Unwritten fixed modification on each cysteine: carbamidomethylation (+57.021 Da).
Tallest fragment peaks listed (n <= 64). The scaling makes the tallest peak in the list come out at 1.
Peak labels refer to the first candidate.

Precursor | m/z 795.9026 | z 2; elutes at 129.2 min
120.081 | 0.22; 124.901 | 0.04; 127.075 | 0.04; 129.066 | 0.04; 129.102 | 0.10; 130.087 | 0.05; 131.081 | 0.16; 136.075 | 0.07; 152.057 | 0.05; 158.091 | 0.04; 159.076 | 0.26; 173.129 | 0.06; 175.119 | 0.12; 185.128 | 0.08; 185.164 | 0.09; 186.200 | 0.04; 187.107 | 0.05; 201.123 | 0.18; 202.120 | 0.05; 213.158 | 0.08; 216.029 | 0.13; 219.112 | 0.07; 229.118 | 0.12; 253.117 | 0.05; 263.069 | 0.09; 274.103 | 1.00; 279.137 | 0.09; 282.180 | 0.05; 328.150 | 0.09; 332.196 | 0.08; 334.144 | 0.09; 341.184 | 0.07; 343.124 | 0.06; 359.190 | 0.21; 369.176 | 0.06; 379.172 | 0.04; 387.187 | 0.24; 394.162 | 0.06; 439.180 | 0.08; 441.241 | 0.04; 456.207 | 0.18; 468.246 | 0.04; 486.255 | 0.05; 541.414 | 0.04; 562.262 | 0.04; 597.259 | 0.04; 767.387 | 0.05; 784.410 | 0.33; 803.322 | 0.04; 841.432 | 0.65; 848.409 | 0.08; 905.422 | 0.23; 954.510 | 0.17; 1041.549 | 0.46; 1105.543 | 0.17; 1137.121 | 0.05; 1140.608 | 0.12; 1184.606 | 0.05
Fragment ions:
  175.12 y1
  379.17 y3
  848.41 y7
  905.42 y8
  1105.54 y10
  159.08 b2
  274.10 b3
  387.19 b4
  486.26 b5
  158.09 y1-NH3
  784.41 y7-CH4SO
  841.43 y8-CH4SO
  954.51 y9-CH4SO
  1041.55 y10-CH4SO
  1140.61 y11-CH4SO
  369.18 b4-H2O
  468.25 b5-H2O
  131.08 a2
  359.19 a4
Putative peptide: SADLVSIGPMLQGM[+15.9949]R [tentative, 55%]; SADLVSIGPM[+15.9949]LQGMR [tentative, 40%]
The fragments leave the site open.
From protein: Phosphate acetyltransferase (pta, B4EZE0)
Residues: 668-682
Organism: Proteus mirabilis

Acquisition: The study's record names Candida albicans and Proteus mirabilis HI4320. Recorded for this sample: strain: HI4320; medium: KBM cell culture medium; treatment: none (unconditioned medium); time: 5 h. Enzyme used for proteolysis: trypsin. Run on Q Exactive HF.